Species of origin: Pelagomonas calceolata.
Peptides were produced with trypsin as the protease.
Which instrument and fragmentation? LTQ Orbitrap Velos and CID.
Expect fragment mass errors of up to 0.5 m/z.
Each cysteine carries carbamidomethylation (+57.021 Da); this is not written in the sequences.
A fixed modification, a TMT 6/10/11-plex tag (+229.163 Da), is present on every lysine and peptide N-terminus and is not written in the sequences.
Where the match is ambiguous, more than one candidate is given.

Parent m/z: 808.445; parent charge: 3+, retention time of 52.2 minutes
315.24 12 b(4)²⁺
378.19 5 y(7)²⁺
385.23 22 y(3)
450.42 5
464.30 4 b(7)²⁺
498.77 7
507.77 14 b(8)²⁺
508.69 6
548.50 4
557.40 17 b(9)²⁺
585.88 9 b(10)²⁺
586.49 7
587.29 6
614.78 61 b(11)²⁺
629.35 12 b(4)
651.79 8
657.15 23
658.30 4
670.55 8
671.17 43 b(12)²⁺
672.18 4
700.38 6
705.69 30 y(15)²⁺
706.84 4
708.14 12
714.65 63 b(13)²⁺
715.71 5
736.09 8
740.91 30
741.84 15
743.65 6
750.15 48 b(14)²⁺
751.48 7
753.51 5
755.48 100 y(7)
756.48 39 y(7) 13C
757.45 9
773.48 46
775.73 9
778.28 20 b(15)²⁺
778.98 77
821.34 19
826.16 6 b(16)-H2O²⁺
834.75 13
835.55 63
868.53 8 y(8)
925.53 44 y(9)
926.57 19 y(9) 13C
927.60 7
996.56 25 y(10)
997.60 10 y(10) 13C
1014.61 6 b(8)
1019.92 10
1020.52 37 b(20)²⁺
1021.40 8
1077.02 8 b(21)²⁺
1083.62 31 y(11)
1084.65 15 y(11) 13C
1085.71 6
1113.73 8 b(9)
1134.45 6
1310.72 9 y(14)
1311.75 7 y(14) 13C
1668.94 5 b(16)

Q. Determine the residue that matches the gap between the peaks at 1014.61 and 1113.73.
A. Spacing 99.12 -> valine (V), residue mass 99.07.

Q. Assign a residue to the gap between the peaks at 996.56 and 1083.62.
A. For a gap of 87.06, the match is serine (S), with residue mass 87.03.

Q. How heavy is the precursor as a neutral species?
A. The value is 2422.313 Da, the product of (m/z − 1.00728) and 3.

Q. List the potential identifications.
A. ARGDQGLSVGGLSAGLPASDLPR
Match probability: 99%

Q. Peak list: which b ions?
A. b4, b7, b8, b9, b10, b11, b12, b13, b14, b15, b16, b20 and b21.